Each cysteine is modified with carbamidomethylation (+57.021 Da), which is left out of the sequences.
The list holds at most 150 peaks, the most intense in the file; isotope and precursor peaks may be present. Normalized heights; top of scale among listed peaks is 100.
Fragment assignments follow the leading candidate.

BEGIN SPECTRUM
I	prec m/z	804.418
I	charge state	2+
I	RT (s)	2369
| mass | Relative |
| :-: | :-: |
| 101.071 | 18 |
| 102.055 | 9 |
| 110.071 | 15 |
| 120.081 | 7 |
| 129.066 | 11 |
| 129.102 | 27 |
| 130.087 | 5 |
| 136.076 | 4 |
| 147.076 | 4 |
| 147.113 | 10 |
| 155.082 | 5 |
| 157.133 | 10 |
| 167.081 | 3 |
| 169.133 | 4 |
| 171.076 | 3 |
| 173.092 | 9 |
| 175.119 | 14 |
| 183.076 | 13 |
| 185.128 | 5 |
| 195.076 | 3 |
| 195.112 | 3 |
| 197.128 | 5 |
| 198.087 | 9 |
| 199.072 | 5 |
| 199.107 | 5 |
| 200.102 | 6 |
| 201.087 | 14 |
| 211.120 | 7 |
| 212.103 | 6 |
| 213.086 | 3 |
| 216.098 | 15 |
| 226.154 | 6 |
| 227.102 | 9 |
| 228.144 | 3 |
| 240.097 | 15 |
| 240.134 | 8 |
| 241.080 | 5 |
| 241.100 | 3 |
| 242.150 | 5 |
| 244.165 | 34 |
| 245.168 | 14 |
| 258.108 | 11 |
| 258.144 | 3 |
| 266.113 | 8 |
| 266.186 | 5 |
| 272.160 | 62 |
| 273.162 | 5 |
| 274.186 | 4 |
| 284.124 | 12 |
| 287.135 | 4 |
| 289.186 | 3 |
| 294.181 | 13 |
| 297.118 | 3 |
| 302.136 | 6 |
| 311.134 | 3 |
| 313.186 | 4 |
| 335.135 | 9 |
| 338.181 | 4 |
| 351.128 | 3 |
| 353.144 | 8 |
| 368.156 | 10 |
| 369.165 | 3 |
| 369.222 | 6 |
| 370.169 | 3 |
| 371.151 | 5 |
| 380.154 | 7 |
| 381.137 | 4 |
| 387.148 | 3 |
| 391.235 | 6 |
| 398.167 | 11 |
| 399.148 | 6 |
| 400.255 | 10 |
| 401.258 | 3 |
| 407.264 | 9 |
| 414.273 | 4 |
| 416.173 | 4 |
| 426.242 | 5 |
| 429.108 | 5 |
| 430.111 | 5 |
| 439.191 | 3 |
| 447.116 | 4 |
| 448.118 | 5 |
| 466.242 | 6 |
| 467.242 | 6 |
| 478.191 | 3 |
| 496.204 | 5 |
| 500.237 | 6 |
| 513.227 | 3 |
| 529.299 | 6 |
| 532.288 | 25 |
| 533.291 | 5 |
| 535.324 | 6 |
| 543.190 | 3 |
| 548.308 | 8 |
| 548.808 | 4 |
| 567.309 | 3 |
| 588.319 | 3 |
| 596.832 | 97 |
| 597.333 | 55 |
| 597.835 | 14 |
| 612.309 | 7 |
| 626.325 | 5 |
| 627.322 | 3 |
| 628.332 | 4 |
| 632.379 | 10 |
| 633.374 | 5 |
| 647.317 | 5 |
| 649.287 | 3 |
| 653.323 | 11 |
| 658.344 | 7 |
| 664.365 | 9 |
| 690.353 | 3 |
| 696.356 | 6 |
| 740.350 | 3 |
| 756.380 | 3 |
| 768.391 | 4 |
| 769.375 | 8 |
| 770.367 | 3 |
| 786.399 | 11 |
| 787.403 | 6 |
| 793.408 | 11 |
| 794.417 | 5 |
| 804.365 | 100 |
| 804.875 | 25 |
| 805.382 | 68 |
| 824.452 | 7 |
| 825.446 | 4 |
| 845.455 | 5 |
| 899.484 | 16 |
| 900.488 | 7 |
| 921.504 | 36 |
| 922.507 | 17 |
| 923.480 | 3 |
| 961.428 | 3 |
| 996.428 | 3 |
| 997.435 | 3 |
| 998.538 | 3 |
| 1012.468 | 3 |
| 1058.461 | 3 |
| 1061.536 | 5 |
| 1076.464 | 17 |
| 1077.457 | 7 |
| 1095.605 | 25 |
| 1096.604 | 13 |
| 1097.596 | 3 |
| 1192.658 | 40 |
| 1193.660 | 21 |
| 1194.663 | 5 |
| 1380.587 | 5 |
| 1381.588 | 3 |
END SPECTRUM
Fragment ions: 147.113 -> y1 +K | 244.165 -> y2 +P | 400.255 -> y3 +K[+27.9949] | 529.299 -> y4 +E | 658.344 -> y5 +E | 786.399 -> y6 +Q | 899.484 -> y7 +I | 1095.605 -> y9 +PV | 548.308 -> y9^2+ | 1192.658 -> y10 +P | 596.832 -> y10^2+ | 201.087 -> b2 +EA | 302.136 -> b3 +T | 416.173 -> b4 +N | 513.227 -> b5 +P | 129.102 -> y1-H2O | 130.087 -> y1-NH3 | 226.154 -> y2-H2O | 768.391 -> y6-H2O | 769.375 -> y6-NH3 | 588.319 -> y10-NH3^2+ | 183.076 -> b2-H2O | 284.124 -> b3-H2O | 398.167 -> b4-H2O | 399.148 -> b4-NH3 | 496.204 -> b5-NH3 | 1061.536 -> b10-H2O | 102.055 -> a1 | 173.092 -> a2 | 287.135 -> int. ATN | 294.181 -> int. PPV | 387.148 -> int. QEE | 407.264 -> int. PPVI | 500.237 -> int. IQEE | 535.324 -> int. PPVIQ | 664.365 -> int. PPVIQE | 696.356 -> int. PVIQEE | 101.071 -> Q immonium | 245.168 -> y2 isotope | 401.258 -> y3 isotope | 548.808 -> y9^2+ isotope | 597.333 -> y10^2+ isotope | 597.835 -> y10^2+ 2nd isotope | 787.403 -> y6 isotope | 900.488 -> y7 isotope | 1096.604 -> y9 isotope | 1193.660 -> y10 isotope | 1194.663 -> y10 2nd isotope
Best hit: EATNPPVIQEEK[+27.9949]PK
Confidence: 90%
Modifications: formylation on K12 | Elemental formula: C70H114N18O25 | Calculated monoisotopic mass: 1606.8203 Da | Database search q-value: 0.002 | Taxon: Homo sapiens | Residues the ladder does not order: E1-A2, P6-V7

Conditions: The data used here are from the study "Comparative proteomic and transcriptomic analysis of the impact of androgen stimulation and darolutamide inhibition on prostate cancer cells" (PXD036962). The biological material was derived from Homo sapiens. The sample: strain: VCaP; material: prostate cancer cell line. Enzymatic digestion was performed using trypsin. The instrument in this experiment was Q Exactive Plus; ions were fragmented by HCD.